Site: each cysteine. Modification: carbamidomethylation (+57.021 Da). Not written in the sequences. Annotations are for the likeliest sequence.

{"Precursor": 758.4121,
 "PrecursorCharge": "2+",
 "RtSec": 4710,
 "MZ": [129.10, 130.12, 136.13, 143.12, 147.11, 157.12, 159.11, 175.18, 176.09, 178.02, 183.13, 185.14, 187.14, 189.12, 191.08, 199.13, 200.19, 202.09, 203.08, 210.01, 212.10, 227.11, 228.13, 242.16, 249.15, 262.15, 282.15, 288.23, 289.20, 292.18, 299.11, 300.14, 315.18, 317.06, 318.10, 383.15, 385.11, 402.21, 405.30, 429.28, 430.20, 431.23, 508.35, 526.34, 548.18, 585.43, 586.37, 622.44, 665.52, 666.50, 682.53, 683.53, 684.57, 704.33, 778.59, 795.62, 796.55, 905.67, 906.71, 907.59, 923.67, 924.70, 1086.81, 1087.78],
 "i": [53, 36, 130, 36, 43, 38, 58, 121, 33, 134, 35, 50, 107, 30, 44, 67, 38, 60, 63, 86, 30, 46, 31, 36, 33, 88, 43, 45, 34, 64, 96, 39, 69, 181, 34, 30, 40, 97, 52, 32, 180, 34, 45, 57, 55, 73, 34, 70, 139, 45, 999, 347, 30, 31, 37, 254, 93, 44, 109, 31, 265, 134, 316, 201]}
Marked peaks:
- 288.23: y2 +LR
- 585.43: y5 +PSL
- 682.53: y6 +P
- 795.62: y7 +L
- 923.67: y8 +Q
- 1086.81: y9 +Y
- 203.08: b2 +DS
- 317.06: b3 +N
- 430.20: b4 +L
- 157.12: y1-H2O
- 665.52: y6-NH3
- 778.59: y7-NH3
- 905.67: y8-H2O
- 906.71: y8-NH3
- 185.14: b2-H2O
- 299.11: b3-H2O
- 704.33: b6-NH3
- 402.21: a4
- 175.18: y1 or a2
- 136.13: immonium Y
- 431.23: b4 M+1
- 586.37: y5 M+1
- 666.50: y6-NH3 M+1
- 683.53: y6 M+1
- 796.55: y7 M+1
- 907.59: y8-NH3 M+1
- 924.70: y8 M+1
- 1087.78: y9 M+1
Candidate sequences:
  DSNLYQLPPSLLR - 99%
Modified residues: none; Molecular formula: C68H110N18O21; Error: +0.2 ppm; Share of listed intensity explained: 70%; Cleavages seen: 8 of 12; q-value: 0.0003; Order not fixed by the main ion series: D1-S2, P9-L11, L12-R13

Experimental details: Proteins were digested with trypsin. Fragmentation type: HCD. Fragment tolerance: 0.5 m/z.